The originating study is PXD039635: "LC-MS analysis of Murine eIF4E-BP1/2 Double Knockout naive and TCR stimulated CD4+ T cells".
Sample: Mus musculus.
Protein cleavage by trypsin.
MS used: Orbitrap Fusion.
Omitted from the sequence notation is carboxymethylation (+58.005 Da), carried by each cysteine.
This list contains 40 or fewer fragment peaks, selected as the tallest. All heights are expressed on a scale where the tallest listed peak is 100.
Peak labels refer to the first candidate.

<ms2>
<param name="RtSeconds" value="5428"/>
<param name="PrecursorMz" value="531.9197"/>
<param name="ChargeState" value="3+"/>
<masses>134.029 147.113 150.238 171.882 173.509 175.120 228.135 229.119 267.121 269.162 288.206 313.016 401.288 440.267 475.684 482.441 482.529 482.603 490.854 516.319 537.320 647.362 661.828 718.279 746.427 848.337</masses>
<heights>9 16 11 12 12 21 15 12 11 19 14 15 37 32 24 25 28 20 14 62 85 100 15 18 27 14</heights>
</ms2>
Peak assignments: 175.120 [y1]; 228.135 [b2]; 229.119 [internal DI]; 288.206 [y2]; 401.288 [y3]; 516.319 [y4]; 647.362 [y5]; 746.427 [y6]; 848.337 [b7]
Top hit: VQQACEMVMDILR (firm)
Modifications: only the fixed ones | Theoretical neutral mass: 1592.7361 Da | Explained intensity: 45%